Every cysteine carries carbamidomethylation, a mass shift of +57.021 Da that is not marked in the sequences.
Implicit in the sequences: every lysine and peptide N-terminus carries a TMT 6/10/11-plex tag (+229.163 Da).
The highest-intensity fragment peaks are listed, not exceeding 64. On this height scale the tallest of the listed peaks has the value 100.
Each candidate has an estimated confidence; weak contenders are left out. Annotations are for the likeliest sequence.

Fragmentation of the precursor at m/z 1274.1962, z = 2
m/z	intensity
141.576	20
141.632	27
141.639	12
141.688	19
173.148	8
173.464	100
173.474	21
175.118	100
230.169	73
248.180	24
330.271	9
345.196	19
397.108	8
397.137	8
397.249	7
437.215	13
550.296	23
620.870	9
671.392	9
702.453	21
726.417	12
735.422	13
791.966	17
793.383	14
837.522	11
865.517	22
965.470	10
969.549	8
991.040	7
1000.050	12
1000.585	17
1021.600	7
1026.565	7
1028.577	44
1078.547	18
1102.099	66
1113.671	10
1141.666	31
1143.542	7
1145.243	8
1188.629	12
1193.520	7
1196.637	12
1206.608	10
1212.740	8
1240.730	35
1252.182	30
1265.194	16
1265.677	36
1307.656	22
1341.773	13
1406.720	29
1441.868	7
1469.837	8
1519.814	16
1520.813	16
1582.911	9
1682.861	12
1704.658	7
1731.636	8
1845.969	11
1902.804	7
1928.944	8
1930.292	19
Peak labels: 175.118 = y1 | 437.215 = y3 | 550.296 = y4 | 793.383 = y7 | 965.470 = y9 | 1078.547 = y10 | 1206.608 = y11 | 1307.656 = y12 | 1406.720 = y13 | 1519.814 = y14 | 1682.861 = y15 | 1102.099 = y17 2+ | 345.196 = b1 | 702.453 = b2 | 865.517 = b3 | 1028.577 = b4 | 1141.666 = b5 | 1240.730 = b6 | 1341.773 = b7 | 1469.837 = b8 | 1582.911 = b9 | 791.966 = b9 2+ | 991.040 = b14-NH3 2+ | 837.522 = a3 | 1000.585 = a4 | 1113.671 = a5 | 1212.740 = a6 | 1265.194 = precursor-H2O 2+ | 1265.677 = precursor-NH3 2+ | 230.169 = tag ion | 1520.813 = y14 isotope
Rank 1: DKYYIVTQLATGGELFDR (near certain, 99%)
Modified residues: only the fixed ones | Molecular formula: C111[13C]8H185N25[15N]2O34 | Precursor mass error: -0.3 ppm | Share of listed intensity explained: 61% | Cleavages seen: 13 of 17 | Organism: Chaetomium thermophilum | Precursor neutral mass: 2546.378 Da | Order not fixed by the main ion series: A10-T11, G12-E14, F16-D17

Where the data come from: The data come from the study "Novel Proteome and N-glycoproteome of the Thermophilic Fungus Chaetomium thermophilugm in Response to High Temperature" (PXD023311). The specimen is from Thermochaetoides thermophila. Experimental condition: strain: CGMCC 3.17990; material: mycelium; medium: CCM medium; time: 3 days growth; temperature: 30, 50 and 55 °C mixed in one TMT set; fraction: 15. The peptides result from digestion with trypsin. Spectra were recorded on Q Exactive Plus using HCD fragmentation.